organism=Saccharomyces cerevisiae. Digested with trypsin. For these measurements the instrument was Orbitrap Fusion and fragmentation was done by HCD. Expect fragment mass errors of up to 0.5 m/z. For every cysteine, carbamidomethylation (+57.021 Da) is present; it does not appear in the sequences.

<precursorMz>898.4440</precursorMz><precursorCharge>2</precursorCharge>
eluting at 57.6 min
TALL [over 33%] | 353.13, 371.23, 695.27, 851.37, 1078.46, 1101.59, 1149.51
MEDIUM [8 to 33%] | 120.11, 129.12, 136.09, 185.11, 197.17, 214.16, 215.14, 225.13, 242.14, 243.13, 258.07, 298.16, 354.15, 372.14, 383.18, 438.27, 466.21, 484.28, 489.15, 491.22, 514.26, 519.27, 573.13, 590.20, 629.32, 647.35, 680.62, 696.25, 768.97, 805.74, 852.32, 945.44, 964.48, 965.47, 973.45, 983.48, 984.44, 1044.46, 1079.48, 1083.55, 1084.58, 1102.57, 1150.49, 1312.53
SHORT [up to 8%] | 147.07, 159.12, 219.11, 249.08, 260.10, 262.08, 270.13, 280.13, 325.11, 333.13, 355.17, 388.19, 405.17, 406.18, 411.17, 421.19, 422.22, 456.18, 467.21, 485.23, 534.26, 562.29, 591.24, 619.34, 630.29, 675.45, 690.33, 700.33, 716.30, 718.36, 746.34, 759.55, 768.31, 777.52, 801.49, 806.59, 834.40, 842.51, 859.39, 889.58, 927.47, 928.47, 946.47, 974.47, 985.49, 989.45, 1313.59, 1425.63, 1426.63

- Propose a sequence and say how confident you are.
  ELQLYANLRPCNFAS
Estimated probability: 99%

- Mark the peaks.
  120.11 is imm. F, 136.09 is imm. Y, 159.12 is y2-H2O, 215.14 is a2, 225.13 is b2-H2O, 243.13 is b2, 353.13 is b3-H2O, 371.23 is b3, 372.14 is b3 M+1, 421.19 is y4-NH3, 438.27 is y4, 456.18 is a4, 466.21 is b4-H2O, 484.28 is b4, 485.23 is b4 M+1, 619.34 is a5, 629.32 is b5-H2O, 647.35 is b5, 690.33 is a6, 695.27 is y6, 696.25 is y6 M+1, 700.33 is b6-H2O, 718.36 is b6, 777.52 is y13(2+), 834.40 is y7-NH3, 851.37 is y7, 852.32 is y7 M+1, 889.58 is precursor-H2O(2+), 927.47 is b8-H2O, 945.44 is b8, 964.48 is y8, 965.47 is y8 M+1, 1078.46 is y9, 1079.48 is y9 M+1, 1083.55 is b9-H2O, 1084.58 is b9-NH3, 1101.59 is b9, 1102.57 is b9 M+1, 1149.51 is y10, 1150.49 is y10 M+1, 1312.53 is y11, 1313.59 is y11 M+1, 1425.63 is y12, 1426.63 is y12 M+1

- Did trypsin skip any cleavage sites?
  None.

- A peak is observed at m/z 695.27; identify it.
  m/z 695.27 is identified as y6, representing the last 6 residues (PCNFAS), charge 1+.

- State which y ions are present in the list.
  y4, y6, y7, y8, y9, y10, y11, y12 and y13.

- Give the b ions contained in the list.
  b2, b3, b4, b5, b6, b8 and b9.